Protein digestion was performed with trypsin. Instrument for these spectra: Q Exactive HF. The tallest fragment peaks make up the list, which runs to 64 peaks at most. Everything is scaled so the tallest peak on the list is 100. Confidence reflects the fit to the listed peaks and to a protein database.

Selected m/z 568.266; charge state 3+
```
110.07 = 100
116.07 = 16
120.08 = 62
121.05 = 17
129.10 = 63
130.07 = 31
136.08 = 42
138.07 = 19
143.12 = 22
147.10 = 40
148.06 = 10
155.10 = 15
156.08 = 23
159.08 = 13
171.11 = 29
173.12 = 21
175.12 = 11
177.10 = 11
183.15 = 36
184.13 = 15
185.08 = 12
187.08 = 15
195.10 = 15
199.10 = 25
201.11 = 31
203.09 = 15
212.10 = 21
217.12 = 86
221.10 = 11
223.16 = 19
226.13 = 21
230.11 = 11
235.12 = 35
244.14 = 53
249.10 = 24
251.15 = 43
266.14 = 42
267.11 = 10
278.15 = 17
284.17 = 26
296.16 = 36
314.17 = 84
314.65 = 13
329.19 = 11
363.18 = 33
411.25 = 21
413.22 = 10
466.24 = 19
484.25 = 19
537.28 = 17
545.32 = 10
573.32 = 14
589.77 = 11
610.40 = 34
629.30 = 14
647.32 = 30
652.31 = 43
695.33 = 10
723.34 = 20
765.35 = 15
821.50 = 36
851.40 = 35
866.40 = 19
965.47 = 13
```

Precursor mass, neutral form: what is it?
The neutral mass is 1701.776 Da, from (m/z − 1.00728) × 3.

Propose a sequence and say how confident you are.
HLSQADAEGFYAEHK
Estimated confidence: 99%

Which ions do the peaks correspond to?
110.07 imm H
120.08 imm F
129.10 y1-H2O+
136.08 imm Y
223.16 a2+
251.15 b2+
284.17 y2+
413.22 y3+
466.24 b4+
484.25 y4+
537.28 b5+
629.30 y5-H2O+
647.32 y5+
652.31 b6+
723.34 b7+
851.40 y7+

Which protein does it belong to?
Nucleoside diphosphate kinase (ndk, S7WW01, Acinetobacter junii), residues 41 to 55.

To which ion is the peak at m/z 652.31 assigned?
m/z 652.31 is due to b6+, that is, the first 6 residues (HLSQAD), charge 1+.

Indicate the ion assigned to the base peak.
At m/z 110.07: imm H, corresponding to the immonium ion of histidine.